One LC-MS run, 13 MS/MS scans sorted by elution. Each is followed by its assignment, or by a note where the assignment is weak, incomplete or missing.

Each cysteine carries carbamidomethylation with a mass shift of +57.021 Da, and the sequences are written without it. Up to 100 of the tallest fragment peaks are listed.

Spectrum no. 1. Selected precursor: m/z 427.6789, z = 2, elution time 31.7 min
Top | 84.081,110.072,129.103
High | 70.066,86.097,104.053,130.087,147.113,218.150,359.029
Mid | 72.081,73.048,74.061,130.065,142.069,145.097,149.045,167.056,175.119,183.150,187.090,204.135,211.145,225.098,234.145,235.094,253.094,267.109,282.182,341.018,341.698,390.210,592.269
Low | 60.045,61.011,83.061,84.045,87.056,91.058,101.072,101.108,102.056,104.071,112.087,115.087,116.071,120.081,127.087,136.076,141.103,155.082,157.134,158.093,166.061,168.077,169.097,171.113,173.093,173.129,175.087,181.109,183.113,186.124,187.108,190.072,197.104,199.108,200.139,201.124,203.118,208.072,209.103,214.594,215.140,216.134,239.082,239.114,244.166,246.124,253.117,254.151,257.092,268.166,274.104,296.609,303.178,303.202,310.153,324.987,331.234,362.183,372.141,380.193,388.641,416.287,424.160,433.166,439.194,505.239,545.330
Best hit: MMSDSGAR (confidence 80%) or none of these (confidence 20%)
Peak assignments: y1 at 175.119; y3 at 303.178; y4 at 390.210; y5 at 505.239; y6 at 592.269; y1-NH3 at 158.093; a2 at 235.094; imm S at 60.045; imm M at 104.053; imm R-NH3 at 112.087

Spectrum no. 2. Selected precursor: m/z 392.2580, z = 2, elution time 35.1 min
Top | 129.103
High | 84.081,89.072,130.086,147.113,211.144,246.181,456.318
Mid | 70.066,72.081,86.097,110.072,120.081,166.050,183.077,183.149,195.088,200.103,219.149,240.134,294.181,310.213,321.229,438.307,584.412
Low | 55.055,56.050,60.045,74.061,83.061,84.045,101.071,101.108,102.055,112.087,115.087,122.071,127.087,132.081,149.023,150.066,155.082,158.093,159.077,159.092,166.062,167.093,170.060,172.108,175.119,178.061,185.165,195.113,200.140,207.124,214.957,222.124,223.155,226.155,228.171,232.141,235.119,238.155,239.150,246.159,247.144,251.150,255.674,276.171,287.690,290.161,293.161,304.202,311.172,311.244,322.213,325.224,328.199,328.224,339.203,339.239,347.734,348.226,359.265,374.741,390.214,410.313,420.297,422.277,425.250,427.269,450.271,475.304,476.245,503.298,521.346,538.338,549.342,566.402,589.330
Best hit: AQKPIVK (confidence 95%)
Chemical formula: C36H66N10O9; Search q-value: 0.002; Peptide ends: one end was not made by the enzyme
Peak assignments: y1 at 147.113; y2 at 246.181; y3 at 359.265; y4 at 456.318; y5 at 584.412; b2 at 200.103; b3 at 328.199; b4 at 425.250; b5 at 538.338; y1-H2O at 129.103; y1-NH3 at 130.086; y2-H2O at 228.171; y4-H2O at 438.307; y6-NH3^2 at 348.226; b2-NH3 at 183.077; b3-NH3 at 311.172; a2 at 172.108; internal-PIV at 310.213; internal-KPI at 339.239; imm P at 70.066; imm V at 72.081; imm Q-NH3 at 84.045; imm K-NH3 at 84.081; imm L/I at 86.097; imm Q at 101.071; imm K at 101.108

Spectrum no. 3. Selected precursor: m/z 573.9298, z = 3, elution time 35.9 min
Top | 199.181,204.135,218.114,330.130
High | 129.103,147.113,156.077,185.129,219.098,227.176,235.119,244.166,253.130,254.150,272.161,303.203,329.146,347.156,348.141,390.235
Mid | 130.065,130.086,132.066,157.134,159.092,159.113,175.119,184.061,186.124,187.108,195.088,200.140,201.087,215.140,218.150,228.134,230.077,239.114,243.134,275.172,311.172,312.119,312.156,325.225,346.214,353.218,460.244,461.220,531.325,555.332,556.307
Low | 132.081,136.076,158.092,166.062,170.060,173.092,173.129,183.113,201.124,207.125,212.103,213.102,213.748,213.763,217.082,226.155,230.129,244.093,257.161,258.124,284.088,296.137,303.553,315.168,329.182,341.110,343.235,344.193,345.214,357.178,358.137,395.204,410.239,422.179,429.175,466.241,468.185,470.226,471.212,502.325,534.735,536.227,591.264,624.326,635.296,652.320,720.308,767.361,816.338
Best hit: WATHGVPNHENSHPH (confidence 90%)
Chemical formula: C75H102N26O22; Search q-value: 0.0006; Source protein: Glutamine--fructose-6-phosphate aminotransferase [isomerizing] (glmS, P64227); Peptide ends: one end was not made by the enzyme
Peak assignments: y1 at 156.077; y2 at 253.130; y4^2 at 239.114; y5 at 591.264; y5^2 at 296.137; y6 at 720.308; y9^2 at 534.735; b2 at 258.124; b6 at 652.320; y2-H2O at 235.119; a2 at 230.129; a6 at 624.326; imm W at 159.092

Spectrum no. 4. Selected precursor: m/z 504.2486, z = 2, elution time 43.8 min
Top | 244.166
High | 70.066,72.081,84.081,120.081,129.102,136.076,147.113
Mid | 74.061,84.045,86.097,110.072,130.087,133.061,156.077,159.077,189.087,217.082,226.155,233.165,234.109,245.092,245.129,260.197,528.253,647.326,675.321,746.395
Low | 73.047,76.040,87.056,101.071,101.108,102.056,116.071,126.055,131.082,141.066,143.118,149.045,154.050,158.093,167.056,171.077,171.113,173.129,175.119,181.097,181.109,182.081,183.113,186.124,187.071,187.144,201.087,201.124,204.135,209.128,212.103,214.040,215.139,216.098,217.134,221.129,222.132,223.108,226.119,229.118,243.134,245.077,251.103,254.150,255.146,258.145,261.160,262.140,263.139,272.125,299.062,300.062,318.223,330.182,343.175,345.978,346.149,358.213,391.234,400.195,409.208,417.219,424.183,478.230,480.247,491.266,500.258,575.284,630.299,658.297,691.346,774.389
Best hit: SEVAEACLK selected as M+1 (confidence 50%) or none of these (confidence 50%)
Peak assignments: y1 at 147.113; y2 at 260.197; y4 at 491.266; y6 at 691.346; b2 at 217.082; y1-H2O at 129.102; y1-NH3 at 130.087; a2 at 189.087; imm V at 72.081; imm E-H2O at 84.045; imm K-NH3 at 84.081; imm L/I at 86.097; imm K at 101.108; imm E at 102.056

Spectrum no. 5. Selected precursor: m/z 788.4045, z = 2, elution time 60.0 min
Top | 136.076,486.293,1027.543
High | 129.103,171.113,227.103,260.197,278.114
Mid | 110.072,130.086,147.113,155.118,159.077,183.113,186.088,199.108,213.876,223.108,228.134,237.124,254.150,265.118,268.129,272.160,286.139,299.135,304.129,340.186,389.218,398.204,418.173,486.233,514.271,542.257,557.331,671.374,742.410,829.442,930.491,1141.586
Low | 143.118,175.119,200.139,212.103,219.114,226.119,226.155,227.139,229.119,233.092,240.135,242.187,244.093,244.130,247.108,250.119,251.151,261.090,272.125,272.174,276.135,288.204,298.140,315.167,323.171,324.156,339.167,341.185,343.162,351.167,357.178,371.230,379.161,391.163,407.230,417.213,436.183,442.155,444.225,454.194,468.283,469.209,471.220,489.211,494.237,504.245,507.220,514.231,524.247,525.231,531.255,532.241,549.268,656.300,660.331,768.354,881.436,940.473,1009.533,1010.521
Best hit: IGTYNPTSANAPEIK (confidence 99%)
Chemical formula: C69H110N18O24; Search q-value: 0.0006; Source protein: Small ribosomal subunit protein bS16 (rpsP, P66439); Peptide ends: one end was not made by the enzyme
Peak assignments: y1 at 147.113; y2 at 260.197; y4 at 486.293; y5 at 557.331; y6 at 671.374; y7 at 742.410; y8 at 829.442; y9 at 930.491; y10 at 1027.543; y10^2 at 514.271; y11 at 1141.586; b2 at 171.113; b3 at 272.160; b5 at 549.268; y1-H2O at 129.103; y1-NH3 at 130.086; y2-H2O at 242.187; y3-H2O at 371.230; y4-H2O at 468.283; y10-H2O at 1009.533; y10-NH3 at 1010.521; b3-H2O at 254.150; b4-H2O at 417.213; b5-H2O at 531.255; b5-NH3 at 532.241; a2 at 143.118; internal-GT at 159.077; internal-AN at 186.088; internal-PT at 199.108; internal-NP at 212.103; internal-PE at 227.103; internal-TY-CO at 237.124; internal-TY-H2O at 247.108; internal-YN-CO at 250.119; internal-TY at 265.118; internal-PTS-H2O at 268.129; internal-YN at 278.114; internal-PTS at 286.139; internal-APE at 298.140; internal-PEI at 340.186; internal-PTSA at 357.178; internal-TYN at 379.161; internal-GTYN at 436.183; internal-PTSAN at 471.220; internal-PTSANA at 542.257; imm Y at 136.076

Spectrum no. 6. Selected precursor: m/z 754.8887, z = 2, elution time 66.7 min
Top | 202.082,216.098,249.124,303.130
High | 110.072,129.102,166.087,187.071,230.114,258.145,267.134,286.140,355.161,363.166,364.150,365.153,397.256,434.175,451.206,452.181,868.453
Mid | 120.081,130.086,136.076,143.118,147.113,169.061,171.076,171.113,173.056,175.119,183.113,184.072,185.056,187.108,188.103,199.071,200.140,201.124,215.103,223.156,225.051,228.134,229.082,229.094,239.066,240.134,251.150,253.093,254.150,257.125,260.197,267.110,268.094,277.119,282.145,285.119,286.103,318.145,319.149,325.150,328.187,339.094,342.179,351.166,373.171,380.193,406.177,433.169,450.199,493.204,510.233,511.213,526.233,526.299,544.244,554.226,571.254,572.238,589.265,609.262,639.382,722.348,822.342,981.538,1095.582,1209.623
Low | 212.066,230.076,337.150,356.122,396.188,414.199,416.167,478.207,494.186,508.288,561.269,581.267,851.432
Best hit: EGINNINDIEHLK (confidence 99%)
Chemical formula: C64H105N19O23; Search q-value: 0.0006; Source protein: Ribosome maturation factor RimM (rimM, P66655); Peptide ends: one end was not made by the enzyme
Peak assignments: y1 at 147.113; y2 at 260.197; y3 at 397.256; y4 at 526.299; y5 at 639.382; y7 at 868.453; y8 at 981.538; y9 at 1095.582; y10 at 1209.623; b2 at 187.071; b4 at 414.199; y1-H2O at 129.102; y1-NH3 at 130.086; y4-H2O at 508.288; y7-NH3 at 851.432; b2-H2O at 169.061; b3-H2O at 282.145; b4-H2O at 396.188; b5-H2O at 510.233; b5-NH3 at 511.213; imm H at 110.072

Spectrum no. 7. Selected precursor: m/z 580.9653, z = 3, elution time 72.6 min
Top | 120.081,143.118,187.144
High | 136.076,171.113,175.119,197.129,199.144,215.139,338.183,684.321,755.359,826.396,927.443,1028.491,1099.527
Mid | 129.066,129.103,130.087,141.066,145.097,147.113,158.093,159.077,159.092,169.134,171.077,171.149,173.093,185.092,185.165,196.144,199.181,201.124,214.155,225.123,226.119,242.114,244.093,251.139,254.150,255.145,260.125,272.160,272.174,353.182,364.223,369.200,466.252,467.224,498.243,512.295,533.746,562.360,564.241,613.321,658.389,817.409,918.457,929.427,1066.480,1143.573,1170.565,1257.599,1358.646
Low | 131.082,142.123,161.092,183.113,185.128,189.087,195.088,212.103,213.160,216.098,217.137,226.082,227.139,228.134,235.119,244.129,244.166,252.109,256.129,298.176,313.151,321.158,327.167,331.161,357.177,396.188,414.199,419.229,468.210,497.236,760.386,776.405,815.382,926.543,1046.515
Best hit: QIQDIPQTGFFGHPR (confidence 99%)
Chemical formula: C79H117N23O22; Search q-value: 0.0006; Peptide ends: one end was not made by the enzyme
Peak assignments: y1 at 175.119; y2 at 272.174; y4 at 466.252; y5 at 613.321; y6 at 760.386; y7 at 817.409; y8 at 918.457; y9 at 1046.515; y10 at 1143.573; y1-NH3 at 158.093; y2-NH3 at 255.145; b2-NH3 at 225.123; b3-NH3 at 353.182; b4-H2O at 467.224; b4-NH3 at 468.210; a2 at 214.155; internal-PQT at 327.167; internal-IQD at 357.177; imm F at 120.081

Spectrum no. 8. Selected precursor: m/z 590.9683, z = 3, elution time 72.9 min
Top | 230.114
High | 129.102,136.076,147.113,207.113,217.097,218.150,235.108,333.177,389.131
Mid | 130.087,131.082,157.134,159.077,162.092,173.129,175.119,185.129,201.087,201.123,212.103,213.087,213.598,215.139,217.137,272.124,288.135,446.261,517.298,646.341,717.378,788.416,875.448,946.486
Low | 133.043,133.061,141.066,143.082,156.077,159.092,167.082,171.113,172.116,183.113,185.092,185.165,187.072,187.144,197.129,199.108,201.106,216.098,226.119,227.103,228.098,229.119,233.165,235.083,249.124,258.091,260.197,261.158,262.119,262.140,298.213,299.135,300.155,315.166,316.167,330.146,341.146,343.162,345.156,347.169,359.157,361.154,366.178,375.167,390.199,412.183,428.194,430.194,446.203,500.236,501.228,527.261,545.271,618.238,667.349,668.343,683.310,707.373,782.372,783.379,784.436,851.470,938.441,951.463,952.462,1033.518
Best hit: YAVTPEHLEHFIADK selected as M+1 (confidence 85%) or none of these (confidence 15%)
Chemical formula: C82H120N20O24; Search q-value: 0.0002; Source protein: ATP-dependent helicase/deoxyribonuclease subunit B (addB, Q99VC4)
Peak assignments: y1 at 147.113; y2 at 262.140; y3 at 333.177; y4 at 446.261; y11^2 at 668.343; b2 at 235.108; y1-H2O at 129.102; y1-NH3 at 130.087; y3-H2O at 315.166; b2-H2O at 217.097; b3-H2O at 316.167; a2 at 207.113; internal-IAD at 300.155; internal-LEHF at 527.261; imm Y at 136.076

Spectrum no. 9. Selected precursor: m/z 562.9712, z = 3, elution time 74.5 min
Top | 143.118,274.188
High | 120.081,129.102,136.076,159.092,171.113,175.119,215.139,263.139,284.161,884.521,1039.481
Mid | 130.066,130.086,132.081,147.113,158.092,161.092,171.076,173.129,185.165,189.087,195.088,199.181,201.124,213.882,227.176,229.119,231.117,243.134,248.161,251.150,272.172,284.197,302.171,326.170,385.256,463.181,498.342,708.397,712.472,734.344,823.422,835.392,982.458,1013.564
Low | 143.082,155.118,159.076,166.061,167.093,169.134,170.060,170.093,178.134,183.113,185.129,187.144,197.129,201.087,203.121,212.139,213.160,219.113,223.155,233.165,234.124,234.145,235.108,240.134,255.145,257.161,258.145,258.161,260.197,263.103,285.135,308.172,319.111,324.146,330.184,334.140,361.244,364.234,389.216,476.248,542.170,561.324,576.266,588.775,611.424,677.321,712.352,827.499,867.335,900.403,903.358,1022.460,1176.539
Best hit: AVLLLHGFTGNSSDVR selected as M+1 (confidence 99%)
Chemical formula: C74H120N22O23; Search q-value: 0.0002
Peak assignments: y1 at 175.119; y2 at 274.188; y3 at 389.216; y4 at 476.248; y6 at 677.321; y7 at 734.344; y8 at 835.392; y9 at 982.458; y10 at 1039.481; y11 at 1176.539; y11^2 at 588.775; b2 at 171.113; b3 at 284.197; y1-NH3 at 158.092; y2-NH3 at 257.161; y10-NH3 at 1022.460; a2 at 143.118; internal-LHG at 308.172; internal-LLH at 364.234; imm F at 120.081

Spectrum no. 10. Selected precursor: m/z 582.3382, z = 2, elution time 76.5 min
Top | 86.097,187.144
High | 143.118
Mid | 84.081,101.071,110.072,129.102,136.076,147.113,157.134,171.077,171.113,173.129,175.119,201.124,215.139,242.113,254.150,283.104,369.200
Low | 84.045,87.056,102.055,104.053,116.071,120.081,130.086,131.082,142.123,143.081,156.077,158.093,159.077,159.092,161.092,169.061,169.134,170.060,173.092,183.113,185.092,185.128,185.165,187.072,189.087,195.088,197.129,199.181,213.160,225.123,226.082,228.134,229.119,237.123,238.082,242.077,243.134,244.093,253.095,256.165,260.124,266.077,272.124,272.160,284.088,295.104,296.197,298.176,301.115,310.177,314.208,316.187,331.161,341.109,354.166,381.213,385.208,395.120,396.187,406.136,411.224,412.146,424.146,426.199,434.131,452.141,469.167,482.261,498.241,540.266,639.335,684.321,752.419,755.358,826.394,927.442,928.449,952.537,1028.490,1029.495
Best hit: AIEAALITAYK (confidence 80%) or none of these (confidence 20%)
Peak assignments: y1 at 147.113; y2 at 310.177; y3 at 381.213; y4 at 482.261; y5^2 at 298.176; b2 at 185.128; b4 at 385.208; y1-H2O at 129.102; y1-NH3 at 130.086; a2 at 157.134; internal-AAL at 256.165; internal-EAA at 272.124; imm E-H2O at 84.045; imm K-NH3 at 84.081; imm L/I at 86.097; imm E at 102.055; imm Y at 136.076

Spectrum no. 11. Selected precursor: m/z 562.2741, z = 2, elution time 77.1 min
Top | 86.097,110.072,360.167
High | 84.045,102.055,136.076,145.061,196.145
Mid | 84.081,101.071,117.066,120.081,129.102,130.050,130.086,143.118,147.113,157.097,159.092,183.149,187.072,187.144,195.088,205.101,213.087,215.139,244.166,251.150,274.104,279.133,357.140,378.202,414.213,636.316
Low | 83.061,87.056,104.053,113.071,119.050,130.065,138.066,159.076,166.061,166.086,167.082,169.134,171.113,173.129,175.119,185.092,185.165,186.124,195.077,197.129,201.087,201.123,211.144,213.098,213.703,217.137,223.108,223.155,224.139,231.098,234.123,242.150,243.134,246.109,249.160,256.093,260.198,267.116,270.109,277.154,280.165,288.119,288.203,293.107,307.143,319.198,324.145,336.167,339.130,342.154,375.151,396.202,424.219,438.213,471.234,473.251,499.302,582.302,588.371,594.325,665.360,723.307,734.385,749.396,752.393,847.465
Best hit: SGETIYIHGF (confidence 99%)
Chemical formula: C52H74N12O16; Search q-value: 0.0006; Peptide ends: one end was not made by the enzyme
Peak assignments: y1 at 166.086; y2 at 223.108; y3 at 360.167; y4 at 473.251; y5 at 636.316; y6 at 749.396; b2 at 145.061; b3 at 274.104; b4 at 375.151; y3-H2O at 342.154; b3-H2O at 256.093; b4-H2O at 357.140; a2 at 117.066; a3 at 246.109; internal-GET-H2O at 270.109; internal-GET at 288.119; internal-TIY at 378.202; internal-YIH at 414.213; internal-YIHG at 471.234; imm E-H2O at 84.045; imm L/I at 86.097; imm E at 102.055; imm H at 110.072; imm F at 120.081; imm Y at 136.076

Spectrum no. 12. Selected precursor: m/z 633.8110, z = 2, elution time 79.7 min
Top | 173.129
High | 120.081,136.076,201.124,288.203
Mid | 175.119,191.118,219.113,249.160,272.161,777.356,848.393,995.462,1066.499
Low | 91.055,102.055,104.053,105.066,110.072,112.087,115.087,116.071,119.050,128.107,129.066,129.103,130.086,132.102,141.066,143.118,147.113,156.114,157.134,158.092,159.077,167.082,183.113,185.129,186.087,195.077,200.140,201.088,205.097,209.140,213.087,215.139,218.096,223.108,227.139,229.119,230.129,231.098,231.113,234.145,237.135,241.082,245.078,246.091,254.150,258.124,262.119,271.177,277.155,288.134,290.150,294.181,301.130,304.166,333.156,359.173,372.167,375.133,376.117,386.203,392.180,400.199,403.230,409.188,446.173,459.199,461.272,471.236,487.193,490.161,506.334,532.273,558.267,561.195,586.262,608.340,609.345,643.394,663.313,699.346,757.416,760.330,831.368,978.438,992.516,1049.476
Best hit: SIAFANMEDLR (confidence 99%)
Chemical formula: C54H87N15O18S; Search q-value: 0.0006; Peptide ends: one end was not made by the enzyme
Peak assignments: y1 at 175.119; y2 at 288.203; y3 at 403.230; y4 at 532.273; y5 at 663.313; y6 at 777.356; y7 at 848.393; y8 at 995.462; y9 at 1066.499; b2 at 201.124; b3 at 272.161; y1-NH3 at 158.092; y2-NH3 at 271.177; y3-NH3 at 386.203; y6-NH3 at 760.330; y7-NH3 at 831.368; y8-NH3 at 978.438; y9-NH3 at 1049.476; b2-H2O at 183.113; b3-H2O at 254.150; a2 at 173.129; internal-IA-CO at 157.134; internal-IA at 185.129; internal-AN at 186.087; internal-AF-CO at 191.118; internal-NM-CO at 218.096; internal-AF at 219.113; internal-DL at 229.119; internal-ED at 245.078; internal-NM at 246.091; internal-AFA at 290.150; internal-FAN at 333.156; internal-NME at 375.133; internal-MED at 376.117; internal-ANME at 446.173; internal-NMED at 490.161; imm E at 102.055; imm M at 104.053; imm R-NH3 at 112.087; imm F at 120.081

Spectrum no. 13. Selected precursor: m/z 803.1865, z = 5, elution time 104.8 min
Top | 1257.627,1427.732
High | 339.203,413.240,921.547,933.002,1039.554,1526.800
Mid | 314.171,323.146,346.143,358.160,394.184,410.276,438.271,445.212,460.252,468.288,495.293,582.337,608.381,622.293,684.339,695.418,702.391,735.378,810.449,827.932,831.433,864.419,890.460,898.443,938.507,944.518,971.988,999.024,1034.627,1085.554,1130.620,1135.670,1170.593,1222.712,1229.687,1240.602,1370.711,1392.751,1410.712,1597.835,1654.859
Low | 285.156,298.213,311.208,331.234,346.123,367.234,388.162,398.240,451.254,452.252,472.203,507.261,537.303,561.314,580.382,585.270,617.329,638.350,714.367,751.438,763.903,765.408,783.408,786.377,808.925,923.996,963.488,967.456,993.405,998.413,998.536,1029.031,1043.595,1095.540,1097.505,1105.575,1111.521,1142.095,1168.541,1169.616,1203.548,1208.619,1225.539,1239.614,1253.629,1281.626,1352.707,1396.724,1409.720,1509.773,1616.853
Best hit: ANHAIDLYSEEEIDELNIYYSHYVSVLENKPTSR (confidence 99%)
Chemical formula: C178H267N45O61; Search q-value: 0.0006; Source protein: ATP synthase gamma chain (atpG, Q99SF4); Peptide ends: one end was not made by the enzyme
Peak assignments: y4 at 460.252; y6 at 702.391; y7 at 831.433; y8 at 944.518; y9 at 1043.595; y10 at 1130.620; y11 at 1229.687; y12 at 1392.751; y13^2 at 765.408; y14 at 1616.853; y14^2 at 808.925; y15^2 at 890.460; y16^2 at 971.988; y18^2 at 1085.554; y19^2 at 1142.095; b3 at 323.146; b4 at 394.184; b6 at 622.293; b7 at 735.378; b8 at 898.443; b11-H2O at 1225.539; internal-SEE at 346.123; internal-EID at 358.160; internal-YSH at 388.162; internal-AIDL at 413.240; internal-DELN at 472.203

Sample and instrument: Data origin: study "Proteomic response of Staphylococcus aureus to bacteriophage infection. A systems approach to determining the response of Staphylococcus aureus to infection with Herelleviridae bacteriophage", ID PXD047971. Organism(s): Staphylococcus aureus. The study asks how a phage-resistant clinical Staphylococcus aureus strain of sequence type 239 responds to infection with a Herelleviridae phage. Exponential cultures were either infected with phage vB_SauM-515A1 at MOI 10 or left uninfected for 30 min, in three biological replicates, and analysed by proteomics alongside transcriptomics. Sample details: strain: SA191REV (sequence type 239); material: cells; medium: LB. The proteins had been digested by trypsin. The instrument used was Q Exactive HF.